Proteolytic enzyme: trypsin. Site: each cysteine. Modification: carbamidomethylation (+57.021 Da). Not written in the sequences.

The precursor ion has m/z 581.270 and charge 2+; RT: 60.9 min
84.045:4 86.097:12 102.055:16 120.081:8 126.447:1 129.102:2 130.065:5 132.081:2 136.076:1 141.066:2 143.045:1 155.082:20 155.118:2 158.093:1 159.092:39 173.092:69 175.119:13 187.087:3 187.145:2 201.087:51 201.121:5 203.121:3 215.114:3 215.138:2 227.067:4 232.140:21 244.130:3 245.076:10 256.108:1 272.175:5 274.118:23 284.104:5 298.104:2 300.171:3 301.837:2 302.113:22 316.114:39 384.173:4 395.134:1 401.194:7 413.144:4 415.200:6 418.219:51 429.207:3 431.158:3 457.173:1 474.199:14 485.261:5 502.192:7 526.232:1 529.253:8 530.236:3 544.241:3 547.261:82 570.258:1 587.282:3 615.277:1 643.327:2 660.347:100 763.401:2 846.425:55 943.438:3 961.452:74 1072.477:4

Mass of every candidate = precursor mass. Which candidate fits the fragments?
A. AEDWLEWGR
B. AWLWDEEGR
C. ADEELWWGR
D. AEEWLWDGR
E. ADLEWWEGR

AEDWLEWGR (A). b and y ions matched: 11 for A, 2 for B, 5 for C, 4 for D and 4 for E.

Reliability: 99%
Interpreted peaks:
- 84.045: immonium E-H2O
- 86.097: immonium L/I
- 102.055: immonium E
- 158.093: y_1-NH3
- 159.092: immonium W
- 173.092: a_2
- 175.119: y_1
- 201.087: b_2
- 215.114: y_2-NH3
- 227.067: ED-H2O internal
- 232.140: y_2
- 245.076: ED internal
- 272.175: WL-CO internal
- 274.118: DW-CO internal
- 298.104: b_3-H2O
- 300.171: WL internal
- 302.113: DW internal
- 316.114: b_3
- 401.194: y_3-NH3
- 413.144: EDW-H2O internal
- 415.200: y_6-NH3^2
- 418.219: y_3
- 431.158: EDW internal
- 474.199: a_4
- 502.192: b_4
- 529.253: y_4-H2O
- 530.236: y_4-NH3
- 544.241: EDWL internal
- 547.261: y_4
- 587.282: a_5
- 615.277: b_5
- 660.347: y_5
- 846.425: y_6
- 943.438: y_7-H2O
- 961.452: y_7
- 1072.477: y_8-H2O